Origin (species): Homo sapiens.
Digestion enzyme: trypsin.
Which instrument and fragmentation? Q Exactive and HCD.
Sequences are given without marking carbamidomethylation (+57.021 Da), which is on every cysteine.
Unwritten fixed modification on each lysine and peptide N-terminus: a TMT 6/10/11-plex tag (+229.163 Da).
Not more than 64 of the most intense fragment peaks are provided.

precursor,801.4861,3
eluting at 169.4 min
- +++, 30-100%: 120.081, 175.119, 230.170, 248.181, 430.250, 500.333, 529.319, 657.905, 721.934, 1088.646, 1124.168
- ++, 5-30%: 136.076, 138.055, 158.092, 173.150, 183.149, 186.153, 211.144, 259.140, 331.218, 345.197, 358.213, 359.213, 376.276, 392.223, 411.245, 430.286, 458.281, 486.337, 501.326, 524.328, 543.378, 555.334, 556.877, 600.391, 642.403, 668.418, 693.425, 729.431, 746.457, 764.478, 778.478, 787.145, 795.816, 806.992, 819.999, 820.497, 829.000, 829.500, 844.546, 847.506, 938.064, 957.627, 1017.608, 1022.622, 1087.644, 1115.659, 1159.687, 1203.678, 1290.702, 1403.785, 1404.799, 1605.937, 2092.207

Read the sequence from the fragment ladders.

The uncharged mass of the precursor at m/z 801.4861 (3+) is 2401.436 Da.

For the y series, read from the C-terminus and start from water plus a proton (19.018):
y1 175.119: +156.101 = R
y? 746.457: +571.338 = a stretch of undetermined residues
y? 847.506: +101.049 = T
y? 1017.608: +170.102 = a gap (could be A + V, or G + L/I, in either order)
y? 1088.646: +71.038 = A
y? 1203.678: +115.032 = D
y? 1290.702: +87.024 = S
y? 1403.785: +113.083 = L/I
The last y ion falls 998.66 short of MH+, which corresponds to a stretch of undetermined residues

b series, read from the N-terminus, beginning at a proton (1.007):
b1 359.213: +358.206 = E with the terminal +229.16
b2 430.250: +71.037 = A
b3 529.319: +99.069 = V
b4 642.403: +113.084 = L/I

Between the cleavages of b 642.403 and y 1403.785, by the precursor mass: 357.26 = K(+229.16)

That gives EAVLKLSDA<170.102>T<571.338>R; these steps do not settle the rest. L is written for L/I.

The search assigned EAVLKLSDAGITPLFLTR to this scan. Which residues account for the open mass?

170.102 Da is GI, whose residues add up to 170.106.
571.338 Da is PLFLT, whose residues add up to 571.337.
Calculated mass 2401.435 Da; observed 2401.436 Da.

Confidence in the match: 0.99
Identified fragments: 175.119 (y1) | 746.457 (y6) | 847.506 (y7) | 1017.608 (y9) | 1088.646 (y10) | 1203.678 (y11) | 1290.702 (y12) | 1403.785 (y13) | 1022.622 (y17 2+) | 359.213 (b1) | 430.250 (b2) | 529.319 (b3) | 642.403 (b4) | 500.333 (b5 2+) | 556.877 (b6 2+) | 600.391 (b7 2+) | 657.905 (b8 2+) | 693.425 (b9 2+) | 721.934 (b10 2+) | 778.478 (b11 2+) | 829.000 (b12 2+) | 158.092 (y1-NH3) | 259.140 (y2-NH3) | 729.431 (y6-NH3) | 829.500 (y7-H2O) | 819.999 (b12-H2O 2+) | 331.218 (a1) | 501.326 (a3) | 795.816 (parent-NH3 3+) | 183.149 (internal PL-CO) | 211.144 (internal PL) | 358.213 (internal PLF) | 120.081 (imm. F) | 230.170 (whole tag) | 820.497 (b12-H2O 2+ iso1) | 1404.799 (y13 iso1)